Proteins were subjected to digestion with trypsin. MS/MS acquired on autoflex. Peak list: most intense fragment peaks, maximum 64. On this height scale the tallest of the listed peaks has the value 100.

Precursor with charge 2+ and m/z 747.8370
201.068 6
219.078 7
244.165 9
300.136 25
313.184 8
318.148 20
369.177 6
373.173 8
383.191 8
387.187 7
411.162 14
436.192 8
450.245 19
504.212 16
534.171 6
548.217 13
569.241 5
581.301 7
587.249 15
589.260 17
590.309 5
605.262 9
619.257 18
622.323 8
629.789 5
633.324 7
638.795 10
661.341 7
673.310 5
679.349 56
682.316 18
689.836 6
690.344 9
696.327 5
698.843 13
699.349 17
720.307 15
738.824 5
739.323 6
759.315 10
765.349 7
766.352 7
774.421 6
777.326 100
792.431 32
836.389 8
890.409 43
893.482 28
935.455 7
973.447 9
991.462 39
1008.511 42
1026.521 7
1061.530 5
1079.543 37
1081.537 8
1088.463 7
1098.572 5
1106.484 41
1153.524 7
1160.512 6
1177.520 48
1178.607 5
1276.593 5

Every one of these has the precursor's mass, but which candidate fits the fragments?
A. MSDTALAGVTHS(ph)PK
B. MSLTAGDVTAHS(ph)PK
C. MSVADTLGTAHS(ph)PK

The answer is C.

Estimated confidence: high, 99%
Peak assignments: 201.07 = b2-H2O, 219.08 = b2, 244.17 = y2, 300.14 = b3-H2O, 313.18 = y3-H3PO4, 318.15 = b3, 373.17 = int(SVAD), 387.19 = int(VADT), 411.16 = y3, 450.25 = y4-H3PO4, 504.21 = b5, 548.22 = y4, 587.25 = b6-H2O, 589.26 = y11^2, 605.26 = b6, 619.26 = y5, 622.32 = y6-H3PO4, 629.79 = y12-H2O^2, 633.32 = y13-H3PO4^2, 638.80 = y12^2, 673.31 = y13-H2O^2, 679.35 = y7-H3PO4, 682.32 = y13^2, 698.84 = parent-H3PO4^2, 699.35 = parent-H3PO4^2 iso1, 720.31 = y6, 738.82 = parent-H2O^2, 739.32 = parent-NH3^2, 759.32 = y7-H2O, 777.33 = y7, 792.43 = y8-H3PO4, 890.41 = y8, 893.48 = y9-H3PO4, 973.45 = y9-H2O, 991.46 = y9, 1008.51 = y10-H3PO4, 1079.54 = y11-H3PO4, 1088.46 = y10-H2O, 1106.48 = y10, 1153.52 = b12-H3PO4, 1160.51 = y11-NH3, 1177.52 = y11, 1178.61 = y12-H3PO4, 1276.59 = y12